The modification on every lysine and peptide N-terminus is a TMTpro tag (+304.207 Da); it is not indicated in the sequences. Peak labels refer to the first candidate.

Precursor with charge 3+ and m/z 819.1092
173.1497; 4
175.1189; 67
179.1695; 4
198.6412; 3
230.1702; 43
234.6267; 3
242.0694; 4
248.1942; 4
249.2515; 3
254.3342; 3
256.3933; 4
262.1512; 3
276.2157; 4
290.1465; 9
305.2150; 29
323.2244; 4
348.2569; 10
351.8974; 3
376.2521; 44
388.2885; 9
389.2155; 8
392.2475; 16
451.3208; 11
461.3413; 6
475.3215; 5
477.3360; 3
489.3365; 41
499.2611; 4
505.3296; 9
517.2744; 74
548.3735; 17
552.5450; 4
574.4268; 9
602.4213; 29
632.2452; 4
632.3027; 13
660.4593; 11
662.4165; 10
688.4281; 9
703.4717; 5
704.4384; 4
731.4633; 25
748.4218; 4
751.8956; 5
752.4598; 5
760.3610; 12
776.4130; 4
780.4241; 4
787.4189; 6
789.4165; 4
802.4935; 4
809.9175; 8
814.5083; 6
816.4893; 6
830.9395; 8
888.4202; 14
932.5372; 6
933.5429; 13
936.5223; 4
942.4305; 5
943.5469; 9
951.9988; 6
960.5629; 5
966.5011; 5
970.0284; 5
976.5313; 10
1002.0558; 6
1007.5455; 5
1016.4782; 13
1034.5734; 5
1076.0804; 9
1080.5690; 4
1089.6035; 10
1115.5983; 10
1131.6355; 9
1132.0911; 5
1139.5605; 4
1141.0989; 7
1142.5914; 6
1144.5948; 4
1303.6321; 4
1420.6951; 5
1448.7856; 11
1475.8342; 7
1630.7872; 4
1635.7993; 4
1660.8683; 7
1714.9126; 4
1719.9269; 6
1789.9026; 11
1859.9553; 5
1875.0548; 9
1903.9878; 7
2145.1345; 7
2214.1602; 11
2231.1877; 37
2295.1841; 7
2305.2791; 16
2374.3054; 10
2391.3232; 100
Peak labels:
175.1189 y1
290.1465 y2
389.2155 y3
517.2744 y4
632.3027 y5
760.3610 y6
888.4202 y7
1016.4782 y8
1448.7856 y9
789.4165 y10++
376.2521 b1
489.3365 b2
602.4213 b3
731.4633 b4
1007.5455 b6
970.0284 b11++
1141.0989 b14++
499.2611 y4-H2O
1660.8683 y11-CH4SO
1789.9026 y12-CH4SO
943.5469 b6-CH4SO
1875.0548 b11-CH4SO
1132.0911 b14-H2O++
348.2569 a1
461.3413 a2
574.4268 a3
703.4717 a4
305.2150 cleaved tag
Proposed peptides: {"ALIEM(+15.99)EKQQQDQVDR": "99%"}
Chemical formula: C91[13C]14H177N25[15N]4O35S | Calculated monoisotopic mass: 2454.3034 Da | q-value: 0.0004 | Source protein: Non-POU domain-containing octamer-binding protein (Nono, Q99K48) | Protein positions: 275-289 | Taxon: Mus musculus

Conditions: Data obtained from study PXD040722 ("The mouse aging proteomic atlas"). The material is from Mus musculus. Experimental condition: strain: C57BL/6J; genotype: wild type; mixed in run: ages 6, 15, 24 and 30 months. Digest: trypsin. The experiment used Orbitrap Fusion Lumos as its mass spectrometer.